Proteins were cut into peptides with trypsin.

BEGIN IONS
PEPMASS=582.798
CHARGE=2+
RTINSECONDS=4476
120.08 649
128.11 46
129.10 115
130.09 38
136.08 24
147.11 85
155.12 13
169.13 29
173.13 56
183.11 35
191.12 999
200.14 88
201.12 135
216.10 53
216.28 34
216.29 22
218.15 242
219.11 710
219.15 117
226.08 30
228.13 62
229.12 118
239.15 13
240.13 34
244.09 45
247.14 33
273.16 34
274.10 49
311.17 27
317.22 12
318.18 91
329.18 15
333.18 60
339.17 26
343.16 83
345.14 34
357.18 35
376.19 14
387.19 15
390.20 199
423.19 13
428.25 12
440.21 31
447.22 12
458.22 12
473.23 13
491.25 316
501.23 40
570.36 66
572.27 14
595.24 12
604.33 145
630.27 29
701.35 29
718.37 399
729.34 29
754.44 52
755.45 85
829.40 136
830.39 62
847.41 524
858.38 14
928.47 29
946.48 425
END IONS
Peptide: AFVENLTGDAK
Certainty: near certain, 99%
Runners-up: -
Monoisotopic mass: 1163.5823 Da
Matched intensity: 89%
Cleavages seen: 9 of 10
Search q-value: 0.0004
Precursor neutral mass: 1163.581 Da
Order not fixed by the main ion series: A1-F2
Explained peaks: 120.08 [F immonium], 129.10 [y1-H2O+], 130.09 [y1-NH3+], 147.11 [y1+], 191.12 [a2+], 200.14 [y2-H2O+], 201.12 [y2-NH3+], 216.10 [int(EN-CO)], 218.15 [y2+], 219.11 [b2+], 219.15 [int(FV-CO)], 226.08 [int(EN-H2O)], 228.13 [int(NL)], 229.12 [int(VE)], 244.09 [int(EN)], 247.14 [int(FV)], 274.10 [int(TGD)], 311.17 [int(NLT-H2O)], 318.18 [b3+], 329.18 [int(NLT)], 333.18 [y3+], 339.17 [int(ENL-H2O)], 343.16 [int(VEN)], 345.14 [int(TGDA)], 357.18 [int(ENL)], 376.19 [int(FVE)], 387.19 [int(LTGD)], 390.20 [y4+], 447.22 [b4+], 458.22 [int(ENLT)], 473.23 [y5-H2O+], 491.25 [y5+], 604.33 [y6+], 701.35 [y7-NH3+], 718.37 [y7+], 829.40 [y8-H2O+], 830.39 [y8-NH3+], 847.41 [y8+], 928.47 [y9-H2O+], 946.48 [y9+]